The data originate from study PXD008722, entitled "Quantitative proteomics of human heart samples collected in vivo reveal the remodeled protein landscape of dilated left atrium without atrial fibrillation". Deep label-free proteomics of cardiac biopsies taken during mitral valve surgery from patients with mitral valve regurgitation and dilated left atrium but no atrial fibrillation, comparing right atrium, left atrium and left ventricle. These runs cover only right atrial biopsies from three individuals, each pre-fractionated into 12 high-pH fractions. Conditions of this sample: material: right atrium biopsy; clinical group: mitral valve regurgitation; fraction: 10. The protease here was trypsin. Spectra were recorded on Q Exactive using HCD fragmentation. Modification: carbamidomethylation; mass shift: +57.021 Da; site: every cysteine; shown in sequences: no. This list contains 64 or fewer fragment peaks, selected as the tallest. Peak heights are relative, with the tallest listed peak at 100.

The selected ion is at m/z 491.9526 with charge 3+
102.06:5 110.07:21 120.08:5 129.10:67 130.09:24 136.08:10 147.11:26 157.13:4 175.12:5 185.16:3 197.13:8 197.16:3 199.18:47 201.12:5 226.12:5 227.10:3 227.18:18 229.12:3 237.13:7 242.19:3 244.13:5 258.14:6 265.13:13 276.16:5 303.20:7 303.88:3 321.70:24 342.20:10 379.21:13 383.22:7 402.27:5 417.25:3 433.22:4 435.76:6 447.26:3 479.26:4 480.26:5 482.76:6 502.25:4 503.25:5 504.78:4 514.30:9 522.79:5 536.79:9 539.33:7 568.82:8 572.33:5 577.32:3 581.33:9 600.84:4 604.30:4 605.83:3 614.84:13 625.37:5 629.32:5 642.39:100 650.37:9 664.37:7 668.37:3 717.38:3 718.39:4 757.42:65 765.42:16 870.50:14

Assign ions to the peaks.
{"y1 +K": 147.11, "y3 +GV": 303.20, "y4 +V": 402.27, "y5 +H": 539.33, "y6 +E": 668.37, "y7 +P": 765.42, "y7++": 383.22, "y8++ +K": 447.26, "y9++ +D": 504.78, "y10++ +K": 568.82, "y11++ +L": 625.37, "y11+++": 417.25, "b5": 581.33, "b9++": 536.79, "b11++ +VG": 614.84, "b12++ +V": 664.37, "y1-H2O": 129.10, "y1-NH3": 130.09, "b10-H2O++": 577.32, "b11-H2O++": 605.83, "a2": 197.13, "Imm-E": 102.06, "Imm-H": 110.07}

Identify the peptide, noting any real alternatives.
{"(pyro)-QLLKDKPEHVGVK": "99%"}